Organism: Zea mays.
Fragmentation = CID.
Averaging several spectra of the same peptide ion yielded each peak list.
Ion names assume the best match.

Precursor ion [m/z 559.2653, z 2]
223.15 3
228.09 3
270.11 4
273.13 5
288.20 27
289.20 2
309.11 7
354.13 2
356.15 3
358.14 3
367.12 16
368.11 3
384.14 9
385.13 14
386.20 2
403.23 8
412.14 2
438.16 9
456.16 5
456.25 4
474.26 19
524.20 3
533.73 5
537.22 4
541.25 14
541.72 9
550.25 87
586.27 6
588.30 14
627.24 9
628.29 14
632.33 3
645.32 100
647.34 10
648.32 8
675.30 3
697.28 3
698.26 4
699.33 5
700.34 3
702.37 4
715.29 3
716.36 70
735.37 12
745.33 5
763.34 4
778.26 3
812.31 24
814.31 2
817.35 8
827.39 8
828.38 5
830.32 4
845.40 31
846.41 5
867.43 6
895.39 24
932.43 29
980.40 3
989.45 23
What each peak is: 288.20 (y2), 403.23 (y3), 474.26 (y4), 588.30 (y5), 645.32 (y6), 716.36 (y7), 845.40 (y8), 932.43 (y9), 989.45 (y10), 715.29 (b8), 830.32 (b9), 386.20 (y3-NH3), 456.25 (y4-H2O), 628.29 (y6-NH3), 699.33 (y7-NH3), 827.39 (y8-H2O), 828.38 (y8-NH3), 384.14 (b4-H2O), 385.13 (b4-NH3), 456.16 (b5-NH3), 697.28 (b8-H2O), 698.26 (b8-NH3), 812.31 (b9-H2O), 550.25 (precursor-H2O++), 289.20 (y2 13C), 846.41 (y8 13C)
Top hit: QGSEAGNADLR [0.99]
Modifications: none
Molecular formula: C43H72N16O19
Monoisotopic mass: 1116.5160 Da
Intensity explained: 71%
Stretches of unproven order: L10-R11